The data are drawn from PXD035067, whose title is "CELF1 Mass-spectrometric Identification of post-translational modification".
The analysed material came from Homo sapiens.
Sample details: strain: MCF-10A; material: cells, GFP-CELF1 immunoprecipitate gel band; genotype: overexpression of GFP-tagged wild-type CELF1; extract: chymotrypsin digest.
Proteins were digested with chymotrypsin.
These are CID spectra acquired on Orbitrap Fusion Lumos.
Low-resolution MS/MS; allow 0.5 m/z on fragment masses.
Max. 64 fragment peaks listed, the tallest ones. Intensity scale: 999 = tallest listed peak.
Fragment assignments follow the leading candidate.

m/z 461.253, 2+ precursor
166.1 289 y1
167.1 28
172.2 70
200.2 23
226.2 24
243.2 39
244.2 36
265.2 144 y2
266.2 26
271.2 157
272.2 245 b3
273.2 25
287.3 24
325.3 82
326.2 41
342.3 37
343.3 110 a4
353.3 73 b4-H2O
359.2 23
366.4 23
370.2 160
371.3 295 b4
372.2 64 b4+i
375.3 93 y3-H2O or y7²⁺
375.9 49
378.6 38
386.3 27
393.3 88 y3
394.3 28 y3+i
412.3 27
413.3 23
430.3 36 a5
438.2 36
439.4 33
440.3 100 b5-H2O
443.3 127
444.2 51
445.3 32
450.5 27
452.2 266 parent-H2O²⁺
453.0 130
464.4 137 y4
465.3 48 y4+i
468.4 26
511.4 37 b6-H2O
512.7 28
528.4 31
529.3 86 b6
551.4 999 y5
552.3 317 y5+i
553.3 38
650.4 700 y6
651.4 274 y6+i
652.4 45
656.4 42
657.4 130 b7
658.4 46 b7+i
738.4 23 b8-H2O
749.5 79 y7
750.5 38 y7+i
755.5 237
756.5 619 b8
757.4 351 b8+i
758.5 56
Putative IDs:
- GN(+0.98)VVSAKVF 95%
Modified residues: deamidation on N2
Calculated mass: 920.4967 Da
Matched intensity: 75%
Bond coverage: 7 of 8
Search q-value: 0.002
Source protein: CUGBP Elav-like family member 1 (CELF1, Q92879)
Protein positions: 425-433
Protein's organism: Homo sapiens
Residues whose order the peaks leave open: G1-N2